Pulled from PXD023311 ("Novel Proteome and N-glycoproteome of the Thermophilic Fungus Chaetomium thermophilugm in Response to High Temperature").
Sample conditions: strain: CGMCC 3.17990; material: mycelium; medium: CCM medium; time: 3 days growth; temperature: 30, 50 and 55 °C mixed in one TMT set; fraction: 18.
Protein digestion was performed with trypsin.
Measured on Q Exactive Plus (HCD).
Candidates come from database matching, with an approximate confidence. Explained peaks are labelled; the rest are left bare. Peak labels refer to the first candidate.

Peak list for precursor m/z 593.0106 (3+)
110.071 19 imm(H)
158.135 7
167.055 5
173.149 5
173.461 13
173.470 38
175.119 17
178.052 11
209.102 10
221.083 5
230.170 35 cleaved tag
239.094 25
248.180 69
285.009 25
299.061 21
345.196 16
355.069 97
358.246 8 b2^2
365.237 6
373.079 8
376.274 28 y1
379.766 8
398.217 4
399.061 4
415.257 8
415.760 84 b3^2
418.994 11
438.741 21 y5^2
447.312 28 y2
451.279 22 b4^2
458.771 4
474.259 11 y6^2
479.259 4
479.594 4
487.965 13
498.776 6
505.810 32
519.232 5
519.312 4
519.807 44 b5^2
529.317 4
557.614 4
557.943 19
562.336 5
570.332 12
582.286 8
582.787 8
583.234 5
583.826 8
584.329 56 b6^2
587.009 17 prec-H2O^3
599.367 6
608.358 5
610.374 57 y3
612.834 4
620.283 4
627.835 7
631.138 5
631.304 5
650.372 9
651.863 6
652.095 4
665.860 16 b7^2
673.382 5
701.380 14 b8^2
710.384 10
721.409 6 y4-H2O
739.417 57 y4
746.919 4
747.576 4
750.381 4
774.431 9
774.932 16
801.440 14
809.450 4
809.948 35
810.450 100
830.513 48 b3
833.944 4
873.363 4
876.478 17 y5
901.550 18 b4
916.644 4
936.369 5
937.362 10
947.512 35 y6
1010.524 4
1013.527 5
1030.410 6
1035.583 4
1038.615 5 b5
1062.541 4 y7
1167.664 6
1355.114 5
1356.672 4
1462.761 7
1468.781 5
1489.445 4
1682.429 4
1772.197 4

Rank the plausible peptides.
[TMT6plex]-K[TMT6plex]QDAHEYAK[TMT6plex]
How sure: 99%
Other candidates: n/a

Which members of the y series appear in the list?
y1, y2, y3, y4, y5, y6 and y7.